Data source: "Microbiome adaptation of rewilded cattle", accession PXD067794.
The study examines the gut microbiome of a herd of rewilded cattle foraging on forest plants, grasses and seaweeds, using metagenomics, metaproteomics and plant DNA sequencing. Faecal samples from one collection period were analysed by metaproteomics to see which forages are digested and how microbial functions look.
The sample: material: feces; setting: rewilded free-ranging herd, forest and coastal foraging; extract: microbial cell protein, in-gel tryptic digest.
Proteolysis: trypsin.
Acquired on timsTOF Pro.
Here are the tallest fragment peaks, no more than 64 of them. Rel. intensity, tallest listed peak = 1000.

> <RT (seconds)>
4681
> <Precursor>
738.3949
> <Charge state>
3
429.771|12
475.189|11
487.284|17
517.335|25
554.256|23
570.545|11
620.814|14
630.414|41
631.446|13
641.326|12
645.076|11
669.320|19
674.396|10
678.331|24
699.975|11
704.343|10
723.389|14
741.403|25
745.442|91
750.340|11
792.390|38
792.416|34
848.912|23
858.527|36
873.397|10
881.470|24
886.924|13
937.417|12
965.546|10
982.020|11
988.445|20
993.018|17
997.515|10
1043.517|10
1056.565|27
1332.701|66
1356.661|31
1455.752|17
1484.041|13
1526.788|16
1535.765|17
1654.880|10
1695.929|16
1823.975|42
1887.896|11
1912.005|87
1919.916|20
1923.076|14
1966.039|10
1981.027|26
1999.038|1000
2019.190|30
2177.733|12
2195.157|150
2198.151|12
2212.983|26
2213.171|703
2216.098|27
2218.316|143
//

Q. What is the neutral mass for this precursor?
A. 2212.163 Da, the result of (m/z minus 1.00728) times 3.

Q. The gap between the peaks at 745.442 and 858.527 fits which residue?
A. The gap is 113.085, which matches leucine or isoleucine (L/I), residue mass 113.084.

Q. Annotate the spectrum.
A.
* 517.335 = y5
* 630.414 = y6 +L
* 745.442 = y7 +D
* 858.527 = y8 +I
* 429.771 = y8 2+
* 487.284 = y9 2+ +D
* 1332.701 = y12 +PDF
* 723.389 = y13 2+ +I
* 1695.929 = y15 +LH
* 1912.005 = y17 +SE
* 1999.038 = y18 +S
* 1056.565 = y19 2+ +L
* 881.470 = b8
* 620.814 = b11 2+ +PDF
* 678.331 = b12 2+ +D
* 792.390 = b14 2+ +ID
* 848.912 = b15 2+ +L
* 1981.027 = y18-H2O
* 669.320 = b12-H2O 2+
* 2213.171 = prec

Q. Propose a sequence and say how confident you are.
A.
1. TLSSELHIPDFDIDLGTVLK, confident, 99%

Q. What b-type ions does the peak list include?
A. b8, b11, b12, b14 and b15.

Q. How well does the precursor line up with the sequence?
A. From the calculated m/z, 738.3948, an error of +0.1 ppm follows.

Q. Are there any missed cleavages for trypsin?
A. Count: 0.

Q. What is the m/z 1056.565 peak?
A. At m/z 1056.565 the ion is y19 2+, which denotes the last 19 residues (LSSELHIPDFDIDLGTVLK), charge 2+.